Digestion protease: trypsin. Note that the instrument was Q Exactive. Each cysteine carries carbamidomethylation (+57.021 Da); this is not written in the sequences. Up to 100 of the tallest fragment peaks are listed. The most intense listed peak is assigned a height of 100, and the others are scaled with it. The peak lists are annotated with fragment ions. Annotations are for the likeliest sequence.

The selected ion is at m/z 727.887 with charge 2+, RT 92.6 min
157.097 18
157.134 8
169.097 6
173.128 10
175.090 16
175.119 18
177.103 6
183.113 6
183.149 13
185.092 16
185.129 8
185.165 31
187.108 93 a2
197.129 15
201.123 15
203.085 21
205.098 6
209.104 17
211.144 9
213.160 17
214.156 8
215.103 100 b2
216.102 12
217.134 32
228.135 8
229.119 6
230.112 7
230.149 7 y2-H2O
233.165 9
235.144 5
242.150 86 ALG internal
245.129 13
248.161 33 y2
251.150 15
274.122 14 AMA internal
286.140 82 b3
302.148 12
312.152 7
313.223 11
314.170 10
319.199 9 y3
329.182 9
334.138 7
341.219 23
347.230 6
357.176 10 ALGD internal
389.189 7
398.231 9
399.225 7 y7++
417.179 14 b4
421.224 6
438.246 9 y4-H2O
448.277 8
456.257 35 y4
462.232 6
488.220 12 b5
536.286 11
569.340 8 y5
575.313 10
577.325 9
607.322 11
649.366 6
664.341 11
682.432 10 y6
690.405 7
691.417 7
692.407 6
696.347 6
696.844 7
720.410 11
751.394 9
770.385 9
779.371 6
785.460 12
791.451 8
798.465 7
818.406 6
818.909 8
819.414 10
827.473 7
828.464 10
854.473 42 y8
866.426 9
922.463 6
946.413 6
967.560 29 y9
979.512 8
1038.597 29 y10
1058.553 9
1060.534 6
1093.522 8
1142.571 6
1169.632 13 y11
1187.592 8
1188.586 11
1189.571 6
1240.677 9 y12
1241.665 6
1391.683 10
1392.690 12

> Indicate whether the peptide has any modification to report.
No modification to report.

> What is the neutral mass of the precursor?
Neutral mass: 1453.759 Da; formula: (m/z − 1.00728) × 2.

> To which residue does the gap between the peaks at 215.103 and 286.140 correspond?
The gap is 71.037, which matches alanine (A), residue mass 71.037.

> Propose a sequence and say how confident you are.
DVAMALGDLIHATK
Probability: 99%
Alternatives: none found

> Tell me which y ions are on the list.
y2, y3, y4, y5, y6, y7, y8, y9, y10, y11 and y12.

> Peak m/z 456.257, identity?
m/z: 456.257 | Ion: y4 | Description: the last 4 residues (HATK), charge 1+